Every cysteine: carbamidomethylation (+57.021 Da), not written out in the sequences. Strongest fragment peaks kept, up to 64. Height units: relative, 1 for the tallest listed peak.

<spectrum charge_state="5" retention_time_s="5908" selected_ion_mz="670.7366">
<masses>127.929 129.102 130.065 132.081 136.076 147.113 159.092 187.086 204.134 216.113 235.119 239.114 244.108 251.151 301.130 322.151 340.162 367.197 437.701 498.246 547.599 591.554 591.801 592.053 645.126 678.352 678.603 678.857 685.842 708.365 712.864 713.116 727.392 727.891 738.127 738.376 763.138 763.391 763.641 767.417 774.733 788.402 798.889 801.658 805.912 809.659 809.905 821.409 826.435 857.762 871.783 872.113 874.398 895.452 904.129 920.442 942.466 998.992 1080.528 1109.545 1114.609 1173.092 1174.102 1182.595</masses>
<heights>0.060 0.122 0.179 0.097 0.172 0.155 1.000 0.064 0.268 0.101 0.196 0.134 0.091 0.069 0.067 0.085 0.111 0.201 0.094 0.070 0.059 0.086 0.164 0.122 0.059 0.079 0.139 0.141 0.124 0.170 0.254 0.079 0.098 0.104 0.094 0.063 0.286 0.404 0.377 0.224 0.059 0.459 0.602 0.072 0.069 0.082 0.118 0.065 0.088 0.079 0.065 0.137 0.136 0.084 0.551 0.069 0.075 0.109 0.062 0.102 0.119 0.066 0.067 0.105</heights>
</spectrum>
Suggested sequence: GGWTTHPHIPWIRVDPECRCAVMLLYGK (prob. 90%)
Modified residues: only the fixed ones
Elemental formula: C151H229N43O38S3
Theoretical neutral mass: 3348.6471 Da
Bond coverage: 10 of 27
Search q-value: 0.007
From protein: Cleavage and polyadenylation specificity factor subunit 1 (LOC113499249, A0A7E5W4M1)
Location: 129-156
Species: Trichoplusia ni
Neutral mass: 3348.647 Da
Residues whose order the peaks leave open: G1-W3, T4-H6, P10-D15, P16-E17, C18-L25
Peak assignments:
mz,ion
147.113,y(1)
204.134,y(2)
367.197,y(3)
685.842,y(11)²⁺
798.889,y(13)²⁺
788.402,y(19)³⁺
871.783,y(21)³⁺
904.129,y(22)³⁺
301.130,b(3)
874.398,b(8)
437.701,b(8)²⁺
129.102,y(1)-H2O
1173.092,y(19)-H2O²⁺
322.151,int(TTH-H2O)
340.162,int(TTH)
767.417,int(PWIRVD)
136.076,Imm-Y
159.092,Imm-W
872.113,y(21)³⁺ M+1

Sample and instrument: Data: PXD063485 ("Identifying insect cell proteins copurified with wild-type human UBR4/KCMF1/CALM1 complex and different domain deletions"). In terms of species, the sample is from Trichoplusia ni. Recorded for this sample: strain: High Five cells; material: purified recombinant human UBR4/KCMF1/CALM1 complex with copurified insect proteins; extract: HisTrap affinity and size-exclusion purification. Protease used: trypsin. Instrument and fragmentation method: Orbitrap Exploris 480, HCD.